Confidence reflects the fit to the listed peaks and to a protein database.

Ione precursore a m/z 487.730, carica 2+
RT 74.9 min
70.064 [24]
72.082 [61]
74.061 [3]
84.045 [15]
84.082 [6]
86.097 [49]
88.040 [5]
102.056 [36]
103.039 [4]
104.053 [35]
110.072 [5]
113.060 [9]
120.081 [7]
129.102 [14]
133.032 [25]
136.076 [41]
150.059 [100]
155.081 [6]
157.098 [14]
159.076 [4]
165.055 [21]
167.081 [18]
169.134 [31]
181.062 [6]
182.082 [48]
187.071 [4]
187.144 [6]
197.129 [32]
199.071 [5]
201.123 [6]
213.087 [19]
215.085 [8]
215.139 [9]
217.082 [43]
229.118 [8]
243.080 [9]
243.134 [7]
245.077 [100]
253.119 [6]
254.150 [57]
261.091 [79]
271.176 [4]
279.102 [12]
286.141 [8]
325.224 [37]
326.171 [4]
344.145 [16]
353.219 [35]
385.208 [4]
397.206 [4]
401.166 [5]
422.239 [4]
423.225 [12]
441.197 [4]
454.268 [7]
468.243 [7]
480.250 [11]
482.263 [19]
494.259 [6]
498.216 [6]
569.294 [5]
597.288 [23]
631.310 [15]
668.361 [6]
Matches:
- DEVPVGVEM, 99%
Chemical formula: C41H67N9O16S | Calculated monoisotopic mass: 973.4426 Da | Cleavages seen: 6 of 8 | Measured neutral mass: 973.445 Da | Order taken from the database: D1-E2, V5-G6
Ion assignments:
70.064 [24] (imm. P)
72.082 [61] (imm. V)
74.061 [3] (none)
84.045 [15] (imm. E-H2O)
84.082 [6] (none)
86.097 [49] (none)
88.040 [5] (a1)
102.056 [36] (imm. E)
103.039 [4] (none)
104.053 [35] (imm. M)
110.072 [5] (none)
113.060 [9] (none)
120.081 [7] (none)
129.102 [14] (int VG-CO)
133.032 [25] (none)
136.076 [41] (none)
150.059 [100] (y1)
155.081 [6] (none)
157.098 [14] (int VG)
159.076 [4] (none)
165.055 [21] (none)
167.081 [18] (none)
169.134 [31] (int VP-CO)
181.062 [6] (none)
182.082 [48] (none)
187.071 [4] (none)
187.144 [6] (none)
197.129 [32] (int VP)
199.071 [5] (none)
201.123 [6] (int EV-CO)
213.087 [19] (none)
215.085 [8] (none)
215.139 [9] (none)
217.082 [43] (a2)
229.118 [8] (int EV)
243.080 [9] (none)
243.134 [7] (none)
245.077 [100] (b2)
253.119 [6] (none)
254.150 [57] (int PVG)
261.091 [79] (y2-H2O)
271.176 [4] (none)
279.102 [12] (y2)
286.141 [8] (int GVE)
325.224 [37] (none)
326.171 [4] (int EVP)
344.145 [16] (b3)
353.219 [35] (int VPVG)
385.208 [4] (int VGVE)
397.206 [4] (none)
401.166 [5] (none)
422.239 [4] (none)
423.225 [12] (none)
441.197 [4] (b4)
454.268 [7] (none)
468.243 [7] (none)
480.250 [11] (none)
482.263 [19] (int PVGVE)
494.259 [6] (none)
498.216 [6] (none)
569.294 [5] (a6)
597.288 [23] (b6)
631.310 [15] (y6)
668.361 [6] (none)

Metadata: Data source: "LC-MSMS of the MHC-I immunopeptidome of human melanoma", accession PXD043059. The analysed material came from Homo sapiens. Recorded for this sample: extract: MHC class I immunoprecipitated peptides. The peptides under study were measured in the absence of a protease digestion step. Instrument = orbitrap.